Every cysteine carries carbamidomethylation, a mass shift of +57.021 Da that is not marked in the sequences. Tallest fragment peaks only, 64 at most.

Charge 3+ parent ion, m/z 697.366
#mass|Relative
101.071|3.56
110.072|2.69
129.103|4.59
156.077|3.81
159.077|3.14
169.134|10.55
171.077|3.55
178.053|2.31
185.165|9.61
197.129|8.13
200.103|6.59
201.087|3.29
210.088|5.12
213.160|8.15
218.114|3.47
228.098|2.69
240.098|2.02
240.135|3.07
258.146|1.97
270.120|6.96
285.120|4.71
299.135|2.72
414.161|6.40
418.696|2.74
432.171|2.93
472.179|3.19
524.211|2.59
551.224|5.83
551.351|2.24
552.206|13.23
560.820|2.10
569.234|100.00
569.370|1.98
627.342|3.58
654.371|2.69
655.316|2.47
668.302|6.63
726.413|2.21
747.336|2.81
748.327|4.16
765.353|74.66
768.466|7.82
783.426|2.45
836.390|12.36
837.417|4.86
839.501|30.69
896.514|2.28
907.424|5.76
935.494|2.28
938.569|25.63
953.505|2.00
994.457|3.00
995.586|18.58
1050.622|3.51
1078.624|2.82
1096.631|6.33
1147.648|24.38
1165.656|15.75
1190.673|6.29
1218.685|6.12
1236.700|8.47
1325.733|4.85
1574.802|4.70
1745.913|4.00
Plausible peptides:
* LVEKVQAAVGTSAAPVPSDNH: very strong, 99%
PTMs: none
Formula: C90H148N26O31
Calculated monoisotopic mass: 2089.0804 Da
Intensity explained: 80%
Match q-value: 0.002
Taxon: Homo sapiens
Observed mass: 2089.076 Da
Labelled peaks: y5 = 569.234; y7 = 765.353; b8 = 839.501; b9 = 938.569; b10 = 995.586; b12-H2O = 1165.656; y5-NH3 = 552.206; y8 = 836.390; int. PV-CO = 169.134; a2 = 185.165; b13-H2O = 1236.700; b2 = 213.160; int. PV = 197.129; b7 = 768.466; y2 = 270.120; y6 = 668.302; int. QA = 200.103; int. PSDN = 414.161; b11 = 1096.631; y5-H2O = 551.224; y9 = 907.424; b14 = 1325.733; y5++ = 285.120; y7-NH3 = 748.327; y1 = 156.077; imm Q = 101.071; y4 = 472.179; int. GT = 159.077; int. AAP = 240.135; y10 = 994.457; b11-H2O = 1078.624; y7-H2O = 747.336; y8++ = 418.696; imm H = 110.072; b14-H2O++ = 654.371; b5-H2O = 551.351; b5 = 569.370; int. EK = 258.146

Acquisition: Sample from Homo sapiens. Conditions of this sample: material: serum. Proteolytic digestion was not part of the sample preparation. The instrument used was Q Exactive.